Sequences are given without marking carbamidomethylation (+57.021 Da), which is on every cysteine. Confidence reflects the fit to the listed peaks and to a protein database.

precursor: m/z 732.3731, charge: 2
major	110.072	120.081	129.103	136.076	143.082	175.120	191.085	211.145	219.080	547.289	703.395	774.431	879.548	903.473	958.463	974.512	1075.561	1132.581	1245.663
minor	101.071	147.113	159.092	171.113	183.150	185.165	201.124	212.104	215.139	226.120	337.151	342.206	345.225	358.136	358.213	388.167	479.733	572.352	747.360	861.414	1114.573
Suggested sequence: SMIGTAEAMNLGIR
Estimated confidence: 99%
Competing matches: none
Modified residues: none | Molecular formula: C60H106N18O20S2 | Monoisotopic mass: 1462.7272 Da | Explained intensity: 54% | Measured neutral mass: 1462.732 Da | Order not shown by the fragments: S1-M2, N10-L11, G12-I13
Annotation:
m/z 171.11: internal IG
m/z 175.12: y1
m/z 191.09: a2
m/z 219.08: b2
m/z 345.23: y3
m/z 572.35: y5
m/z 703.40: y6
m/z 774.43: y7
m/z 903.47: y8
m/z 974.51: y9
m/z 1075.56: y10
m/z 1114.57: y11-H2O
m/z 1132.58: y11
m/z 1245.66: y12

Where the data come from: Biological source: Homo sapiens. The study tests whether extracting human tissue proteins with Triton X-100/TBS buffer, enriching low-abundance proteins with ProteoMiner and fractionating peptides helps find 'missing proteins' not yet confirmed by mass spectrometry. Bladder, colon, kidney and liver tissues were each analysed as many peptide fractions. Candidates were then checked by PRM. The sample: material: liver tissue; method: LC-MS/MS, Q Exactive HF. Fragmentation was done with HCD.